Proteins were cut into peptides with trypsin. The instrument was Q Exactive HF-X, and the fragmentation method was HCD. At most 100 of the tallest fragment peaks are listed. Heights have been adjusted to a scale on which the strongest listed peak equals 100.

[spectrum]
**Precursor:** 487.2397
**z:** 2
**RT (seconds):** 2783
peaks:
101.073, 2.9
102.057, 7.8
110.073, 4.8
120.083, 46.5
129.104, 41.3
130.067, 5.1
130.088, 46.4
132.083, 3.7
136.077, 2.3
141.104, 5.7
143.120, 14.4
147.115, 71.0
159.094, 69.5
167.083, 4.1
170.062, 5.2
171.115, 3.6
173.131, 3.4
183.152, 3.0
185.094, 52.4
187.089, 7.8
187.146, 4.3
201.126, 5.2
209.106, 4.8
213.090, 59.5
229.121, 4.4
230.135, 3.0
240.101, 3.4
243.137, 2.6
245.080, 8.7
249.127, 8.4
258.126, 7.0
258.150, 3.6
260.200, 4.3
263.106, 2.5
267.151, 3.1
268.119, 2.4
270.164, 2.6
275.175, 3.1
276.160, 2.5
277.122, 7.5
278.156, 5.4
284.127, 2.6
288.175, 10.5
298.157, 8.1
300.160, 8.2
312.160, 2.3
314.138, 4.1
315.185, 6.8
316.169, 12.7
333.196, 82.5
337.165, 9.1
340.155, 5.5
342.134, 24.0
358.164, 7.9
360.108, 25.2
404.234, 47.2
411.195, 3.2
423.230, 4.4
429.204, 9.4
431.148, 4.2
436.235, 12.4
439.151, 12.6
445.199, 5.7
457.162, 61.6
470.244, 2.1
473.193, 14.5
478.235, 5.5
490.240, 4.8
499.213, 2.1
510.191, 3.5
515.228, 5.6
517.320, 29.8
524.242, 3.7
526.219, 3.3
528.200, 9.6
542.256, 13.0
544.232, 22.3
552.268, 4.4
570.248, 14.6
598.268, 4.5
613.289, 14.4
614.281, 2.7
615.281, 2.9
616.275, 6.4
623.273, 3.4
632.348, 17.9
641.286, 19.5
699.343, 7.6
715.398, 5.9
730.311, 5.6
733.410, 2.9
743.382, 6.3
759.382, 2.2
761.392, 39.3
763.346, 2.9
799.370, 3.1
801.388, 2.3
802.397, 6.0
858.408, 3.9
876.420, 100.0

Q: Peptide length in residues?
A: 8 residues in total.

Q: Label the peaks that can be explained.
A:
- 102.057: imm E
- 129.104: y1-H2O
- 130.088: y1-NH3
- 147.115: y1
- 159.094: imm W
- 185.094: a2
- 201.126: DI-CO internal
- 213.090: b2
- 229.121: DI internal
- 245.080: DE internal
- 258.126: AW internal
- 300.160: DIA internal
- 314.138: a3
- 315.185: y2-H2O
- 316.169: y2-NH3
- 333.196: y2
- 340.155: EDI-H2O internal
- 342.134: b3
- 358.164: EDI internal
- 360.108: DED internal
- 404.234: y3
- 429.204: EDIA internal
- 439.151: b4-H2O
- 457.162: b4
- 473.193: DEDI internal
- 478.235: precursor-H2O 2+
- 517.320: y4
- 542.256: a5
- 570.248: b5
- 613.289: a6
- 623.273: b6-H2O
- 632.348: y5
- 641.286: b6
- 743.382: y6-H2O
- 761.392: y6
- 858.408: y7-H2O
- 876.420: y7

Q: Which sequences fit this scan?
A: PDEDIAWK
Estimated probability: 99%
Alternatives: nothing close

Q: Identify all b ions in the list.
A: b2, b3, b4, b5 and b6.

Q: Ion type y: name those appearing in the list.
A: y1, y2, y3, y4, y5, y6 and y7.

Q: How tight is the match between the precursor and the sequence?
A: Expected m/z 487.2349; deviation +9.8 ppm.

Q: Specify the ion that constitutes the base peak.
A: The m/z 876.420 peak is y7, meaning the last 7 residues (DEDIAWK), charge 1+.